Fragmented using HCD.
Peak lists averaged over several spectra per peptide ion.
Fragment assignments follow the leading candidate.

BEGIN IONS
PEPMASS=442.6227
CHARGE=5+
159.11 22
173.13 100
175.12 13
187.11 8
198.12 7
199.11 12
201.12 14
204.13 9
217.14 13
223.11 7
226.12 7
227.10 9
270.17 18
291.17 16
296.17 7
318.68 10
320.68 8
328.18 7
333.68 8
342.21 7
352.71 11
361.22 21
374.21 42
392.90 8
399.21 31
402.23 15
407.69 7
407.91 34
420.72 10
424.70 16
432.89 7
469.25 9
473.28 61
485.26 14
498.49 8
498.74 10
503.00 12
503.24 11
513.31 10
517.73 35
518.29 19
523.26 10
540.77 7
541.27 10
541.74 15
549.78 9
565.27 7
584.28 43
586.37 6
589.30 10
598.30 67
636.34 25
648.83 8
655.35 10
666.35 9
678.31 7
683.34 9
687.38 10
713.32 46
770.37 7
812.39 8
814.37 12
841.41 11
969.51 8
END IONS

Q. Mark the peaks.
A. 204.13 -> y2; 291.17 -> y3; 518.29 -> y6; 655.35 -> y7; 328.18 -> y7^2; 770.37 -> y8; 841.41 -> y9; 969.51 -> y10; 485.26 -> y10^2; 549.78 -> y11^2; 598.30 -> y12^2; 399.21 -> y12^3; 648.83 -> y13^2; 432.89 -> y13^3; 201.12 -> b2; 187.11 -> y2-NH3; 540.77 -> y11-H2O^2; 541.27 -> y11-NH3^2; 498.74 -> b10-H2O^2; 173.13 -> a2; 226.12 -> internal-APG; 678.31 -> internal-PEKADH

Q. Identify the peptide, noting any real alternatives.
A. TVSRAPGDETPEKADHGGISGK
Conf.: very strong

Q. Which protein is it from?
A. Uncharacterized tRNA/rRNA methyltransferase YfiF (yfiF, P0AGJ5), residues 71 to 92.

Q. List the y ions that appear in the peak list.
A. y2, y3, y6, y7, y8, y9, y10, y11, y12 and y13.